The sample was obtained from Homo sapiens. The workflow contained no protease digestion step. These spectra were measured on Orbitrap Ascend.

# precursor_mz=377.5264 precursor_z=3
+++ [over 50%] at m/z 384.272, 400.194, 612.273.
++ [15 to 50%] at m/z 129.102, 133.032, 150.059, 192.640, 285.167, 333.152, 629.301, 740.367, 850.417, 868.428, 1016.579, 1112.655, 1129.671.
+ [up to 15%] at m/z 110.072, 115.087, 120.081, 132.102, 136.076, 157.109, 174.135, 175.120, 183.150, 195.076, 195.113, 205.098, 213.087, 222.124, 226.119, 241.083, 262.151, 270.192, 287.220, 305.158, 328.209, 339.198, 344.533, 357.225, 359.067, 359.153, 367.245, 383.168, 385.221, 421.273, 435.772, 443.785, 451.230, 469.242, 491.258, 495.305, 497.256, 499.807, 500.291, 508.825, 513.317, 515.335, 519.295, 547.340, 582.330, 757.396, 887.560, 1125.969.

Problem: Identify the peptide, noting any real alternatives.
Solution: RQDPDKQLM
ID confidence: 0.99

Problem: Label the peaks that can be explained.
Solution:
y1 150.059
b2 285.167
b3-NH3 383.168
b3 400.194
int. PDKQ 469.242
b8++ 491.258
y4 519.295
b5 612.273
b6 740.367
b7-H2O 850.417
b7 868.428

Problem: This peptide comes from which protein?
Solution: E3 ubiquitin-protein ligase UHRF1 (UHRF1, Q96T88), residues 324 to 332.

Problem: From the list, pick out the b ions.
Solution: b2, b3, b5, b6, b7 and b8.